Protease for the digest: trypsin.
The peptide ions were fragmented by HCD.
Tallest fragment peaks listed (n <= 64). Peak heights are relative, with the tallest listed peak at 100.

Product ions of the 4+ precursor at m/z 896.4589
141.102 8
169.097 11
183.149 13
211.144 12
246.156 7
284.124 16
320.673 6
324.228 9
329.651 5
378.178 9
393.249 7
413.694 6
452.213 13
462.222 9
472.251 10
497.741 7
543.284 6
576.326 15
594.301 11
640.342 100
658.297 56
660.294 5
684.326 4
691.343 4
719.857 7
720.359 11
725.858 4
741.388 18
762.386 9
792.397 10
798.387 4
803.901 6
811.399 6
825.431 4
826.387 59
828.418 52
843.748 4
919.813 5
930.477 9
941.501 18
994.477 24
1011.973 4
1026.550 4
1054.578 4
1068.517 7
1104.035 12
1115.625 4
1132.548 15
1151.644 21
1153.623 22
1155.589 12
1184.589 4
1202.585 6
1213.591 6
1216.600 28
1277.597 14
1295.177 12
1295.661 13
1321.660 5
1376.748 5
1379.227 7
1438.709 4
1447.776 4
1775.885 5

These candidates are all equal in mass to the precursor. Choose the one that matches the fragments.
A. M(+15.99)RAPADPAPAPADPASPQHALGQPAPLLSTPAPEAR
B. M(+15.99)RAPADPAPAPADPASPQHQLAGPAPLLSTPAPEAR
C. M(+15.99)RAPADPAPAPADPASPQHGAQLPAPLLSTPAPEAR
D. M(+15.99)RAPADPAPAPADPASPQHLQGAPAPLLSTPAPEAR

B

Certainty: 0.99
Fragment ions: 141.10 -> internal-AP-28; 169.10 -> internal-AP; 183.15 -> internal-PL-28; 211.14 -> internal-PL; 246.16 -> y2; 284.12 -> internal-PAD; 320.67 -> y6(2+); 324.23 -> internal-PLL; 329.65 -> b6(2+); 378.18 -> b7(2+); 413.69 -> b8(2+); 452.21 -> internal-PADPA; 462.22 -> b9(2+); 472.25 -> y4; 497.74 -> b10(2+); 543.28 -> y5; 576.33 -> y11(2+); 594.30 -> b6-64; 640.34 -> y6; 658.30 -> b6; 741.39 -> y7; 762.39 -> b8-64; 798.39 -> a8; 811.40 -> b25(3+); 826.39 -> b8; 828.42 -> y8; 843.75 -> b26(3+); 919.81 -> y28(3+); 930.48 -> b10-64; 941.50 -> y9; 994.48 -> b10; 1011.97 -> b20(2+); 1054.58 -> y10; 1068.52 -> b21(2+); 1104.04 -> b22(2+); 1132.55 -> b23(2+); 1151.64 -> y11; 1153.62 -> y23(2+); 1213.59 -> b13-64; 1216.60 -> b25(2+); 1277.60 -> b13; 1295.18 -> y26(2+); 1321.66 -> b27(2+); 1376.75 -> y14; 1379.23 -> y28(2+); 1447.78 -> y15